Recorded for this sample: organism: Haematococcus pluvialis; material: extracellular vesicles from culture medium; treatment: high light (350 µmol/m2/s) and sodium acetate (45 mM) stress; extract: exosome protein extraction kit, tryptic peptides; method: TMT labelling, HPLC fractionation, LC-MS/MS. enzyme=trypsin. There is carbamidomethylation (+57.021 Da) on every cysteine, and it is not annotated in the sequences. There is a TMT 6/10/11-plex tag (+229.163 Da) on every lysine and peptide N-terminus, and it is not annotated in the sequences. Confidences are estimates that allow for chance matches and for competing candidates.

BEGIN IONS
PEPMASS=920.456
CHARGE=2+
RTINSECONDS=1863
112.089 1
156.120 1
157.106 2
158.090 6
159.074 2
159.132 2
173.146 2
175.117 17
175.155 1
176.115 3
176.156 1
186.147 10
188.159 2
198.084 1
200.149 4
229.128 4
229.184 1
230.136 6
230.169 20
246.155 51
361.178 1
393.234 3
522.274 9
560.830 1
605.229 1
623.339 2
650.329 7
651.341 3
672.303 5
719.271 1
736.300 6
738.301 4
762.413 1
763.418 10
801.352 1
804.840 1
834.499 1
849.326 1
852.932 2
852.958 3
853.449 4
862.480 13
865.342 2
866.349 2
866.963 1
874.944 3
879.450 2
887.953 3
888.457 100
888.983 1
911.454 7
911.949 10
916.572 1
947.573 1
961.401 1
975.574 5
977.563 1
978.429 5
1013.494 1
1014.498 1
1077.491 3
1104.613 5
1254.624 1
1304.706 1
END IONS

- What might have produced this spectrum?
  {"YEQLVIEGGNM(+15.99)DAR": "99%"}

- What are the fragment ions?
  157.106: y1-H2O | 158.090: y1-NH3 | 175.117: y1 | 229.128: y2-NH3 | 230.169: cleaved tag | 246.155: y2 | 361.178: y3 | 393.234: b1 | 522.274: b2 | 605.229: y5-NH3 | 650.329: b3 | 672.303: y7-CH4SO | 719.271: y7-NH3 | 736.300: y7 | 763.418: b4 | 862.480: b5 | 865.342: y8 | 866.349: y8 isotope | 888.457: p-CH4SO^2 | 911.454: p-H2O^2 | 911.949: p-NH3^2 | 947.573: a6 | 961.401: y9-NH3 | 975.574: b6 | 978.429: y9 | 1013.494: y10-CH4SO | 1014.498: y10-CH4SO isotope | 1077.491: y10 | 1104.613: b7